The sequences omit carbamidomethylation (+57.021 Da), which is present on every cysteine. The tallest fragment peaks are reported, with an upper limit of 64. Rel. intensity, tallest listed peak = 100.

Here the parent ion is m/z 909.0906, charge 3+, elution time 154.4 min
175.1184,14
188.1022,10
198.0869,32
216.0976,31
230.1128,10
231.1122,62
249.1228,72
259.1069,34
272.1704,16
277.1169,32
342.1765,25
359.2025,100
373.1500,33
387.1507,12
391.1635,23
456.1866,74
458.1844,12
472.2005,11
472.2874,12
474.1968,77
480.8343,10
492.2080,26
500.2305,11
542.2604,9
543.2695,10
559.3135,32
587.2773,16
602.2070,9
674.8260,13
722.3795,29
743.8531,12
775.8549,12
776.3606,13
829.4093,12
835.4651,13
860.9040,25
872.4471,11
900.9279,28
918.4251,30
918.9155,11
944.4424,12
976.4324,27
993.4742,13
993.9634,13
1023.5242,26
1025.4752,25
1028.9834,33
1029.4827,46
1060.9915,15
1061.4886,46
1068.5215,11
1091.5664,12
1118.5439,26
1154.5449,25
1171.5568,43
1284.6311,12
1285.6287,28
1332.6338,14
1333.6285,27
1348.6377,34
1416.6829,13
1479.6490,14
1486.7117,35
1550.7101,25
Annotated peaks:
175.1184	y1
188.1022	internal NT-CO
198.0869	internal NT-H2O
216.0976	internal NT
249.1228	a2
259.1069	b2-H2O
277.1169	b2
342.1765	y3-NH3
359.2025	y3
373.1500	b3-H2O
387.1507	internal VDDG
391.1635	b3
472.2874	y4
474.1968	b4-H2O
492.2080	b4
559.3135	y5
587.2773	b5-H2O
674.8260	y12²⁺
722.3795	y6
743.8531	y14-CH4SO²⁺
775.8549	y14²⁺
776.3606	y14²⁺ iso1
835.4651	y7
860.9040	y16²⁺
918.4251	y17²⁺
993.4742	y19-CH4SO²⁺
1025.4752	y19²⁺
1028.9834	y20-CH4SO²⁺
1029.4827	y20-CH4SO²⁺ iso1
1060.9915	y20²⁺
1154.5449	y10
1284.6311	y12-CH4SO
1348.6377	y12
1479.6490	y13
1486.7117	y14-CH4SO
1550.7101	y14
Matches:
1) EFNTIAVDDGIAMGHDGM[Oxidation]LYSLPSR	0.80
2) EFNTIAVDDGIAM[Oxidation]GHDGMLYSLPSR	0.20
Same sequence; the site is what is uncertain.
Protein match: Dihydroxy-acid dehydratase (ilvD, Q9I6E0); Position in protein: 73-97

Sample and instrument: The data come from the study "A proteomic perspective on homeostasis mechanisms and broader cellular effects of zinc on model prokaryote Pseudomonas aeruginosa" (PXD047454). The biological material was derived from Pseudomonas aeruginosa PAO1. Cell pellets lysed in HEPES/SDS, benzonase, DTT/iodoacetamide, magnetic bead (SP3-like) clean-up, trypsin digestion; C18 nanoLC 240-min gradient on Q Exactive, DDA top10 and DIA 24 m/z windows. Experimental condition: material: cells; medium: M9 minimal medium; time: 16 h (mid-log phase). Enzyme: trypsin. MS/MS acquired on Q Exactive.